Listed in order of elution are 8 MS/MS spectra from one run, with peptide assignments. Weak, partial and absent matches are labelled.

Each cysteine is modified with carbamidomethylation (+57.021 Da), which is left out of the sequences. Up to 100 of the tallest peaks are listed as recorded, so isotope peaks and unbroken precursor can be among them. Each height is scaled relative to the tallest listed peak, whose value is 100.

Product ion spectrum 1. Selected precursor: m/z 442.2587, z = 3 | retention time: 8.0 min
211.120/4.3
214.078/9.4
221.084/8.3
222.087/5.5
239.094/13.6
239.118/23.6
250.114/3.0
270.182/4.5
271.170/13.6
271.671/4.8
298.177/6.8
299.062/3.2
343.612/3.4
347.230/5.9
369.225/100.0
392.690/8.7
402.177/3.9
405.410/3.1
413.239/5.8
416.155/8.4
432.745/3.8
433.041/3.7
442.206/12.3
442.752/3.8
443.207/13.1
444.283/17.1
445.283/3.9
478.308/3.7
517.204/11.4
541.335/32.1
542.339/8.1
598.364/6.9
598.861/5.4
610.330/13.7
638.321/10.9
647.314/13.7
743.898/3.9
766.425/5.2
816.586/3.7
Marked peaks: 271.170: y4++, 271.671: y4++ iso1, 347.230: y2, 444.283: y3, 445.283: y3 iso1, 541.335: y4, 542.339: y4 iso1, 598.364: y10++, 598.861: y10++ iso1, 638.321: b6-H2O, 766.425: b7-H2O
Best hit: ESSRPVKPPK(lac)K
Est. probability: 35%
Close rivals: none in contention
Neutral mass: 1323.754 Da

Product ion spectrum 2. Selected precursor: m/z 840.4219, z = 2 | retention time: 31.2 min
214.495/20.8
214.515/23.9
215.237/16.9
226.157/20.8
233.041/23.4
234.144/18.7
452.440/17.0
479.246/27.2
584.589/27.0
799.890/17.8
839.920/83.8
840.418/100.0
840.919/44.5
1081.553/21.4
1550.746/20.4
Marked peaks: 226.157: b2, 234.144: y2, 479.246: y5, 839.920: prec++, 840.418: prec++ iso1, 840.919: prec++ iso2, 1081.553: y10, 1550.746: y14
Best hit: KPEENPASK(lac)FSSASK at M+1
Est. probability: 40%
Close rivals: none in contention
Neutral mass: 1678.829 Da (M+1 peak)

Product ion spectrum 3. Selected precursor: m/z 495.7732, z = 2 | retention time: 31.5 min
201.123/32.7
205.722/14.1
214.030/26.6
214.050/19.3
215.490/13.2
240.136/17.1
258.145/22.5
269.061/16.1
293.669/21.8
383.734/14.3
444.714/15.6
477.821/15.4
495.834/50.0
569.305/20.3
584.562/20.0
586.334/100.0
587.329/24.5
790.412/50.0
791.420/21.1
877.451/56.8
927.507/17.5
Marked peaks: 201.123: b2, 240.136: b3-H2O, 258.145: b3, 293.669: y4++, 569.305: y4-NH3, 586.334: y4, 877.451: y7
Best hit: ISGFPK(lac)NR
Est. probability: 60%
Close rivals: LSGFPK(lac)NR, 10%
The I/L forms fit the peaks equally well.
Neutral mass: 989.532 Da

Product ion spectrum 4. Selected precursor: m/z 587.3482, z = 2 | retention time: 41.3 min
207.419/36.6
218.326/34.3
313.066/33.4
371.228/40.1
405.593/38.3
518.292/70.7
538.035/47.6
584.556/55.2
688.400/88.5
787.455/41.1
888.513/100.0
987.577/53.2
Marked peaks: 371.228: AVK(lac) internal, 518.292: y4, 688.400: y6, 787.455: y7, 888.513: y8, 987.577: y9
Best hit: SVVTVAVK(lac)GNK
Est. probability: 65%
Close rivals: SVVTVAVKGNK(lac), 10%
Localization is not certain.
Neutral mass: 1172.682 Da

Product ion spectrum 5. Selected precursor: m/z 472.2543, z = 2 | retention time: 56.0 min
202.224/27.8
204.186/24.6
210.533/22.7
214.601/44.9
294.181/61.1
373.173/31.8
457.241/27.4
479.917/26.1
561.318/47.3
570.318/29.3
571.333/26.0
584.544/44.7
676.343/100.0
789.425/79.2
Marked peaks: 561.318: y3, 676.343: y4, 789.425: y5
Best hit: GPLDK(lac)WR
Est. probability: 90%
Close rivals: none in contention
Neutral mass: 942.494 Da
Order taken from the database: G1-P2, K5-R7

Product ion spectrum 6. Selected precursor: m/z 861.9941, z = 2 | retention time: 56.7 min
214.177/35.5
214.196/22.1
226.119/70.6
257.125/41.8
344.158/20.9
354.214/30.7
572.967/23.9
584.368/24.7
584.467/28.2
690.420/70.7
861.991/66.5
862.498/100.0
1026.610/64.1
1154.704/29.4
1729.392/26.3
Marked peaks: 226.119: PQ internal, 257.125: b3, 344.158: b4, 354.214: PQK internal, 690.420: y11++, 861.991: prec++, 862.498: prec++ iso1, 1026.610: y8, 1154.704: y9
Best hit: ANASPQKPLDLK(lac)QLK
Est. probability: 35%
Close rivals: none in contention
Neutral mass: 1721.974 Da

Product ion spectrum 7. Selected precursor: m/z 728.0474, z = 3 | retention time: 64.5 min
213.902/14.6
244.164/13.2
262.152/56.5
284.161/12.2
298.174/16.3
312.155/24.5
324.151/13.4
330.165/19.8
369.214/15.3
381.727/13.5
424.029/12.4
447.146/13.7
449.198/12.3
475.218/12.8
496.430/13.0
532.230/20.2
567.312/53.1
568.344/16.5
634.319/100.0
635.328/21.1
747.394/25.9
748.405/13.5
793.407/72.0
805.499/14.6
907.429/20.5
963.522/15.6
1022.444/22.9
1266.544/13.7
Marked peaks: 262.152: y2, 298.174: PK(lac) internal, 312.155: LTD-H2O internal, 330.165: LTD internal, 369.214: PK(lac)A internal, 381.727: b7++, 568.344: b5, 634.319: y6, 635.328: y6 iso1, 747.394: y7, 907.429: y8, 1022.444: y9
Best hit: AKPK(lac)APPPSLTDCIGTVDSR
Est. probability: 20%
Close rivals: AK(lac)PKAPPPSLTDCIGTVDSR, 15%
Localization is not certain.
Neutral mass: 2181.120 Da

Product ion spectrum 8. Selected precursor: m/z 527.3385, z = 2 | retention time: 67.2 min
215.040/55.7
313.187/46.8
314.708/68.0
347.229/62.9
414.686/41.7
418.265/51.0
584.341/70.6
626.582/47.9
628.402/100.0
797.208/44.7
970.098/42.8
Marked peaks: 313.187: b3, 314.708: y5++, 347.229: y2, 418.265: y3, 628.402: y5
Best hit: QALIPIAK(lac)K
Est. probability: 75%
Close rivals: QALIPIAKK(lac), 15%
Localization is not certain.
Protein: MAP7 domain-containing protein 3 (MAP7D3, Q8IWC1)
Neutral mass: 1052.662 Da

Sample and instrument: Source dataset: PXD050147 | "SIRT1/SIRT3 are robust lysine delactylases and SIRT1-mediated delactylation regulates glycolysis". The biological material was derived from Homo sapiens. Sample conditions: strain: HepG2; material: cells; health: hepatoblastoma; genotype: wild type; extract: lysine lactylation peptide enrichment (pan anti-Kla). The protease here was trypsin. Mass spectrometer: Q Exactive HF. Fragmentation method: HCD.